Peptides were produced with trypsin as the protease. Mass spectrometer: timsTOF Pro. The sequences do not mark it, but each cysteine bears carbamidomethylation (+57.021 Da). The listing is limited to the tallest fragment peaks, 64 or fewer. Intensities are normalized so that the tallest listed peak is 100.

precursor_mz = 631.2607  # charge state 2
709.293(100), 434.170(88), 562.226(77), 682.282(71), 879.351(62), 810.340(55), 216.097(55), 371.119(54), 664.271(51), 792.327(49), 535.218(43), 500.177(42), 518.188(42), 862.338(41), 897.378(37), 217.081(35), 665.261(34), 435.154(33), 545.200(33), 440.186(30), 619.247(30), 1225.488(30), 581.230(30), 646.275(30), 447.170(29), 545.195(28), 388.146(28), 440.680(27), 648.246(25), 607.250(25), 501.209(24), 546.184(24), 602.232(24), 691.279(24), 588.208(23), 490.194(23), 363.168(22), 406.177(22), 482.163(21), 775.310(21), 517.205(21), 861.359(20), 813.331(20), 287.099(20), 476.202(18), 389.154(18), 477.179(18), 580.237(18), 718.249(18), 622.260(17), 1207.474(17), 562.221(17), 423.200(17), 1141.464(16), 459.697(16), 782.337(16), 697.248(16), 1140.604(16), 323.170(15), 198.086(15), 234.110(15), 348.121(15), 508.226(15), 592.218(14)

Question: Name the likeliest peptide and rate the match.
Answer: TNGDFFQSMNT
Conf.: 0.99

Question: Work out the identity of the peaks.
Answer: 198.086 [b2-H2O] | 216.097 [b2] | 217.081 [y2-NH3] | 234.110 [y2] | 287.099 [internal-NGD] | 348.121 [y3-NH3] | 363.168 [internal-FQS] | 371.119 [b4-NH3] | 388.146 [b4] | 423.200 [internal-FFQ] | 434.170 [y4-H2O] | 435.154 [y4-NH3] | 517.205 [b5-H2O] | 518.188 [b5-NH3] | 535.218 [b5] | 562.226 [y5-H2O] | 580.237 [y5] | 622.260 [precursor-H2O^2+] | 664.271 [b6-H2O] | 665.261 [b6-NH3] | 682.282 [b6] | 709.293 [y6-H2O] | 792.327 [b7-H2O] | 810.340 [b7] | 879.351 [b8-H2O] | 897.378 [b8]

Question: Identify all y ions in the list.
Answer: y2 and y5.

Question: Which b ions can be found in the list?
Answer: b2, b4, b5, b6, b7 and b8.

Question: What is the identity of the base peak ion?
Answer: You are looking at y6-H2O at m/z 709.293, which corresponds to the last 6 residues (FQSMNT), charge 1+ after loss of water.

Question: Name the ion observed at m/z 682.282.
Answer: Peak m/z 682.282 -> b6: the first 6 residues (TNGDFF), charge 1+.